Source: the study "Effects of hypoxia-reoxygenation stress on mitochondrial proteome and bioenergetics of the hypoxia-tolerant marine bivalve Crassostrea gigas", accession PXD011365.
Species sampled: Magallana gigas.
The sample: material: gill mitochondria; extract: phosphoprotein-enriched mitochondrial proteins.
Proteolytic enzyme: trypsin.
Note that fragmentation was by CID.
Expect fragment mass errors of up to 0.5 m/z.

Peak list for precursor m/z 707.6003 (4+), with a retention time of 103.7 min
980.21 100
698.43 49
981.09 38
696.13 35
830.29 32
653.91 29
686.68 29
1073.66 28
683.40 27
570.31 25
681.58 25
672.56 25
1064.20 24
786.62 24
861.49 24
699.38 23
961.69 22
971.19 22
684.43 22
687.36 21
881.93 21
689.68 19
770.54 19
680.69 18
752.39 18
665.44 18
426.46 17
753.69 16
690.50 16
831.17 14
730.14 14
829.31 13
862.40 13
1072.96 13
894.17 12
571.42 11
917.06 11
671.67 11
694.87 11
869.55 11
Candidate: RGDQIISVN[Deamidated]GQSLEGC[Carbamidomethyl]THDEAVSILK
Confidence: 0.60
Observed mass: 2826.372 Da
Explained peaks:
980.21 y18^2
830.29 y15^2
653.91 y18^3
683.40 b6
570.31 b5
786.62 y14^2
770.54 b7
752.39 b7-H2O
665.44 b6-H2O or y12^2
730.14 y13^2
1072.96 y20^2
894.17 y16^2
571.42 b5 13C
869.55 b8